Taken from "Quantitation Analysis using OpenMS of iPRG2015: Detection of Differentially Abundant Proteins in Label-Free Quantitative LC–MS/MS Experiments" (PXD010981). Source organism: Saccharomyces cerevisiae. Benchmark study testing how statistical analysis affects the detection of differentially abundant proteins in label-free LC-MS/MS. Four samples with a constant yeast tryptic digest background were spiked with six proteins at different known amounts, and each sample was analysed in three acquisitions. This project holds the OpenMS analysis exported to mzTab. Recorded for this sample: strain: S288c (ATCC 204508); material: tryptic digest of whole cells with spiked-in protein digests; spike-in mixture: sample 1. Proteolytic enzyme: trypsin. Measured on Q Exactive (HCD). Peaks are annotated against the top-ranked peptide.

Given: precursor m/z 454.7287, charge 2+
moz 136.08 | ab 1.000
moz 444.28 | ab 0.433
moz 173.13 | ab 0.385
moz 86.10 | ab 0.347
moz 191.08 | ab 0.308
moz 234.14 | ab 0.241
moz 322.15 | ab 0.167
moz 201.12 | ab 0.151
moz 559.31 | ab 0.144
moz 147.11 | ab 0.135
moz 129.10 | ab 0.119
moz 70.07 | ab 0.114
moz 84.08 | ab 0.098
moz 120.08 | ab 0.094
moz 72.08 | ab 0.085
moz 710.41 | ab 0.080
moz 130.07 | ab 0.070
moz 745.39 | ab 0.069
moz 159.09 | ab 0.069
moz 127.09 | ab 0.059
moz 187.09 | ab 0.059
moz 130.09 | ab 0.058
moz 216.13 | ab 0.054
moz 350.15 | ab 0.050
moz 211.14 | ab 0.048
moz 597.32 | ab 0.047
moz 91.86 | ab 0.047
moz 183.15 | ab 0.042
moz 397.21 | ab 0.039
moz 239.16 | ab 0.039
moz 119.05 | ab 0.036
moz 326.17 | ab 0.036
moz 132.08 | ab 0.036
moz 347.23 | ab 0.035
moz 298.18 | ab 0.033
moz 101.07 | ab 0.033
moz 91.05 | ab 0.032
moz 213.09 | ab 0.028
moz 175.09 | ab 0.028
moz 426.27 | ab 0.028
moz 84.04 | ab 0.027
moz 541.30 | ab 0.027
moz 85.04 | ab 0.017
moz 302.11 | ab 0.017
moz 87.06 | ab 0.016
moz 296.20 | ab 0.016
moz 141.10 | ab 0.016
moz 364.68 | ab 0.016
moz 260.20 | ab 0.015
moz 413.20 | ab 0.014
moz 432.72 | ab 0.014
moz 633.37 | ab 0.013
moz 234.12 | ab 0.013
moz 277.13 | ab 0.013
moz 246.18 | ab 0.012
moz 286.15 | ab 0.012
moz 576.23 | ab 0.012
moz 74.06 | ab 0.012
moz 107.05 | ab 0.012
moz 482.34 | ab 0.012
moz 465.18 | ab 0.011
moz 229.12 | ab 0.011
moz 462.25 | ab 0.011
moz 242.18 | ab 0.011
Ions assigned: 147.11 -> y1 +K | 234.14 -> y2 +S | 347.23 -> y3 +L | 444.28 -> y4 +P | 559.31 -> y5 +D | 745.39 -> y6 +W | 350.15 -> b2 +YW | 465.18 -> b3 +D | 129.10 -> y1-H2O | 130.09 -> y1-NH3 | 216.13 -> y2-H2O | 426.27 -> y4-H2O | 541.30 -> y5-H2O | 364.68 -> y6-NH3(2+) | 322.15 -> a2 | 173.13 -> int(LS-CO) | 183.15 -> int(PL-CO) | 201.12 -> int(LS) | 211.14 -> int(PL) | 213.09 -> int(DP) | 298.18 -> int(PLS) | 302.11 -> int(WD) | 326.17 -> int(DPL) | 413.20 -> int(DPLS) | 70.07 -> Imm-P | 84.08 -> Imm-K-NH3 | 86.10 -> Imm-L/I | 136.08 -> Imm-Y | 159.09 -> Imm-W
Matches:
* YWDPLSK (99%)
Mods: none; Intensity explained: 75%; Backbone bonds with an ion: 6 of 6; Order not shown by the fragments: none